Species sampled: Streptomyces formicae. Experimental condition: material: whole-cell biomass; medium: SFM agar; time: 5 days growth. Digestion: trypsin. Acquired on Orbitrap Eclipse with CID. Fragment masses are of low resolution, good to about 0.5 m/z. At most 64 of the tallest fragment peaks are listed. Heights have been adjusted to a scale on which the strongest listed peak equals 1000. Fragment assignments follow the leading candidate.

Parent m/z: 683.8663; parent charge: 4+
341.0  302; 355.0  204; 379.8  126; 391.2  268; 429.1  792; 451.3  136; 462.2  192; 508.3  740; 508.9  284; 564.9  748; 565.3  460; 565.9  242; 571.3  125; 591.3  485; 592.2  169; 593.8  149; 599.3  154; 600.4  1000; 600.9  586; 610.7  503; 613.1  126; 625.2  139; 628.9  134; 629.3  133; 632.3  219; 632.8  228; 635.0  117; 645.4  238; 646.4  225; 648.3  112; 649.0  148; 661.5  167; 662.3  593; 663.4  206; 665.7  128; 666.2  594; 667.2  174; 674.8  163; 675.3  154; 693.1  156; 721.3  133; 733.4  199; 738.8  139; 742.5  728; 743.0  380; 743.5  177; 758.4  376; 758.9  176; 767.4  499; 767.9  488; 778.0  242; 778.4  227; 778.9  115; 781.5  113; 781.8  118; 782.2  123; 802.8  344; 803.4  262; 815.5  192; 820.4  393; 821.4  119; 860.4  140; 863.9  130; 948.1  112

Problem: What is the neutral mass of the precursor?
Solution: Take the m/z, subtract 1.00728, multiply what remains by 4, and you get 2731.436 Da.

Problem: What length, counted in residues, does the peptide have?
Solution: It contains 24 residues.

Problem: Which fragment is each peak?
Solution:
m/z 391.2: y3
m/z 462.2: y4
m/z 591.3: y5
m/z 662.3: y6
m/z 820.4: y8
m/z 625.2: y13^2+
m/z 674.8: y14^2+
m/z 738.8: y15^2+
m/z 767.4: y16^2+
m/z 802.8: y17^2+
m/z 778.0: b12^2+
m/z 863.9: b14^2+
m/z 758.4: b4 or y16-H2O^2+
m/z 592.2: y5 M+1
m/z 663.4: y6 M+1
m/z 821.4: y8 M+1

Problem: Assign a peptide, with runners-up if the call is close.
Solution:
1) (+304.21)-VQLLQELAGQVADGSVSAAEATDR	confident